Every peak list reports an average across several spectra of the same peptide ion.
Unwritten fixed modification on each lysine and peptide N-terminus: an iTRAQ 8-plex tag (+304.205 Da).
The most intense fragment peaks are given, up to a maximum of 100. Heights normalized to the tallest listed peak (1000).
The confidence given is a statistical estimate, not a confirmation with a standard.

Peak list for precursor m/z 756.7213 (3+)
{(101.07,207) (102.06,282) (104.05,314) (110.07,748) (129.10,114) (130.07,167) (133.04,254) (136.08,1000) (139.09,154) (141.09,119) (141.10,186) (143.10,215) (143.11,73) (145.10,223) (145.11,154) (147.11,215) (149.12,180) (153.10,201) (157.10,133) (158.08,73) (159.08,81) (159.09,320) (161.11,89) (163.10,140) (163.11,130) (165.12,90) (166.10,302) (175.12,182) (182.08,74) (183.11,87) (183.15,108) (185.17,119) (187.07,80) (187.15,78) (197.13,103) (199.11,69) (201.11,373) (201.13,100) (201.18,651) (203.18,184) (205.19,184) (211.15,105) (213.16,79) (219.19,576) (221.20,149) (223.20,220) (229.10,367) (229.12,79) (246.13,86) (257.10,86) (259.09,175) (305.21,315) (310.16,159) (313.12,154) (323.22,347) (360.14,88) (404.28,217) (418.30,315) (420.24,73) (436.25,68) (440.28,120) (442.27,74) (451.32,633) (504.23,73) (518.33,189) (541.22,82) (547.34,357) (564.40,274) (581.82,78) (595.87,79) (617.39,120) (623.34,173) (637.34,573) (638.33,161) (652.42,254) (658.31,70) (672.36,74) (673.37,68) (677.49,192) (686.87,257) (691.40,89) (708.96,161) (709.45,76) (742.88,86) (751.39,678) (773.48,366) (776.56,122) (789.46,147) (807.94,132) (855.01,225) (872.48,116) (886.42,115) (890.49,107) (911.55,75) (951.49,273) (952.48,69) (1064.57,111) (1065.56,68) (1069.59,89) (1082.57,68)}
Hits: {"DRPMAVNGQVEILPMMY": "99%"}
Modifications: only the fixed ones
Explained intensity: 22%
Cleavages seen: 8 of 16
Protein: Dihydrolipoyllysine-residue succinyltransferase component of 2-oxoglutarate dehydrogenase complex (sucB, P0AFG6)
Residues: 353-369
Species: Escherichia coli
Stretches of unproven order: R2-Q9, P14-M15
Peak annotations:
101.07 → imm. Q
102.06 → imm. E
104.05 → imm. M
136.08 → imm. Y
182.08 → y1
305.21 → whole tag
313.12 → y2
420.24 → b1
541.22 → y4
637.34 → b9(2+)
686.87 → b10(2+)
742.88 → b11-NH3(2+)
751.39 → b11(2+)
807.94 → b12(2+)

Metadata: Species: Escherichia coli. The fragmentation method was HCD.